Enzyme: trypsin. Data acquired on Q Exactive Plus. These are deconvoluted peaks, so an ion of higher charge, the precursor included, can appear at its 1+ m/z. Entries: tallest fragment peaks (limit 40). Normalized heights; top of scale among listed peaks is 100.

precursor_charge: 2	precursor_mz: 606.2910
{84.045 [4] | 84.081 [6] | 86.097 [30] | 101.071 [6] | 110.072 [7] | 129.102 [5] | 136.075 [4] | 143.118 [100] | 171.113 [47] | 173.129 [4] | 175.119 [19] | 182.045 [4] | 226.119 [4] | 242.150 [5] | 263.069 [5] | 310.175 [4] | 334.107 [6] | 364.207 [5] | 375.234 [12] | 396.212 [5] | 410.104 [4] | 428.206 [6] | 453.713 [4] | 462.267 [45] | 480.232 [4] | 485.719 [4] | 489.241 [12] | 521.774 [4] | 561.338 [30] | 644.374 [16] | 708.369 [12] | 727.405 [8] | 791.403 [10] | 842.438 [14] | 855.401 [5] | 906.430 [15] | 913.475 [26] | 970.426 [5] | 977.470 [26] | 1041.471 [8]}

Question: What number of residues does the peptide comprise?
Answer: Its length is 11 residues.

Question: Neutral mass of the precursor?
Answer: 1210.567 Da, i.e. (m/z − 1.00728) × 2.

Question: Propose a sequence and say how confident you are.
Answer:
1. GIADM[Oxidation]M[Oxidation]VSSIR, 99%

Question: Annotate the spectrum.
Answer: y(1) at 175.119 | y(3) at 375.234 | y(4) at 462.267 | y(5) at 561.338 | y(6) at 708.369 | y(7) at 855.401 | y(7)++ at 428.206 | y(8) at 970.426 | y(8)++ at 485.719 | y(9) at 1041.471 | b(2) at 171.113 | b(3) at 242.150 | y(6)-CH4SO at 644.374 | y(7)-CH4SO at 791.403 | y(8)-CH4SO at 906.430 | y(9)-CH4SO at 977.470 | a(2) at 143.118 | internal DM[Oxidation] at 263.069 | internal ADM[Oxidation] at 334.107 | internal DM[Oxidation]M[Oxidation] at 410.104 | immonium L/I at 86.097